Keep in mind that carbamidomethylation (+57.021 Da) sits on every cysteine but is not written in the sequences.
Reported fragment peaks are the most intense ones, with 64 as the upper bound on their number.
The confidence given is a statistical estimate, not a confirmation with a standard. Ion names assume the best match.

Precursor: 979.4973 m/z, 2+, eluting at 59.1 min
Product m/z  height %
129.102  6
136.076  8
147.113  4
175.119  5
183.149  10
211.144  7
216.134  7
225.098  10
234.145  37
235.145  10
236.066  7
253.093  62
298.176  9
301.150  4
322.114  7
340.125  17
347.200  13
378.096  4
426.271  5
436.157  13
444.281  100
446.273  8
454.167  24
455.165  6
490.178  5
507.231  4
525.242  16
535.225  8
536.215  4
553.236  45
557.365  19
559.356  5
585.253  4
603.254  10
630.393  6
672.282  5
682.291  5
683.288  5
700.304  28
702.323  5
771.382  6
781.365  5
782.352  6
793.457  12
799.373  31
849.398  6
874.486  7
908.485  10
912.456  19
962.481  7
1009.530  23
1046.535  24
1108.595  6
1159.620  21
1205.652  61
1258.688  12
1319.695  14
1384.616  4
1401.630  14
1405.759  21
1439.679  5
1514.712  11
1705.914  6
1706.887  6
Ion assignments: {"y1-H2O": 129.10, "y1": 147.11, "internal IP-CO": 183.15, "internal IP": 211.14, "y2-H2O": 216.13, "a2": 225.10, "y2": 234.15, "b2": 253.09, "internal PIS": 298.18, "internal SNV": 301.15, "b3-H2O": 322.11, "b3": 340.13, "y4-H2O": 426.27, "b4-H2O": 436.16, "y4": 444.28, "b4": 454.17, "a5": 525.24, "b5-H2O": 535.23, "b5": 553.24, "y5": 557.37, "b6-H2O": 682.29, "b6": 700.30, "a7": 771.38, "b7-H2O": 781.37, "b7-NH3": 782.35, "b7": 799.37, "y8": 874.49, "b8": 912.46, "y10": 1046.54, "y11": 1159.62, "y12": 1258.69, "b13": 1401.63, "y13": 1405.76, "b14": 1514.71, "y16": 1705.91}
Peptide: DHSNVFVIGDTTDIPISK (prob. 99%)
Modified residues: none
Theoretical neutral mass: 1956.9793 Da
Mass error: +0.4 ppm
Explained intensity: 70%
Bond coverage: 12 of 17
Measured neutral mass: 1956.980 Da

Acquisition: Conditions of this sample: organism: Metallosphaera javensis and Candidatus Micrarchaeota ARM-1; material: whole cells; treatment: co-culture with symbiont ARM-1. Digested with trypsin. Precursors were fragmented using HCD; instrument: Orbitrap Exploris 480.